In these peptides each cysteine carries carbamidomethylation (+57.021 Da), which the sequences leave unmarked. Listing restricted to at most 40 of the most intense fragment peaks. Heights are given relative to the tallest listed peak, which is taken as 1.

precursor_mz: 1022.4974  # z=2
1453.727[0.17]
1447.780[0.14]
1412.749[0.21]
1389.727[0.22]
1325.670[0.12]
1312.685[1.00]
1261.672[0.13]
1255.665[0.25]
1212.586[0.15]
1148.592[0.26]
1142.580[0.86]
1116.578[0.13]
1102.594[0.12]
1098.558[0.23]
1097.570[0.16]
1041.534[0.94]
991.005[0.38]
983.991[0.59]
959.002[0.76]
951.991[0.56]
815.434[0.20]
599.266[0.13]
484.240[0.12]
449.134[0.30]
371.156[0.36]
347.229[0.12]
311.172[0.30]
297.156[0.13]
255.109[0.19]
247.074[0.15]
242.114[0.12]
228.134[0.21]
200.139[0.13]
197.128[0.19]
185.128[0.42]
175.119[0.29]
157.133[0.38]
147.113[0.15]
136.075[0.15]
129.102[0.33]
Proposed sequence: AIMDSDVGITPENNGELIR (prob. 0.90)
Mass error: -6.9 ppm
Matched intensity: 39%
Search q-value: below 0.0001
Annotation:
175.119,y1
815.434,y7
1041.534,y9
1142.580,y10
1255.665,y11
1312.685,y12
185.128,b2
157.133,a2
449.134,int MDSD

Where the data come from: Organism: Prevotella intermedia ATCC 25611 = DSM 20706. Sample details: strain: ATCC 25611; medium: brain-heart infusion and tryptic soy broth with hemin, vitamin K and cysteine; time: 24 h growth. The protein sample was treated with trypsin for digestion. Measured on Orbitrap Fusion Lumos.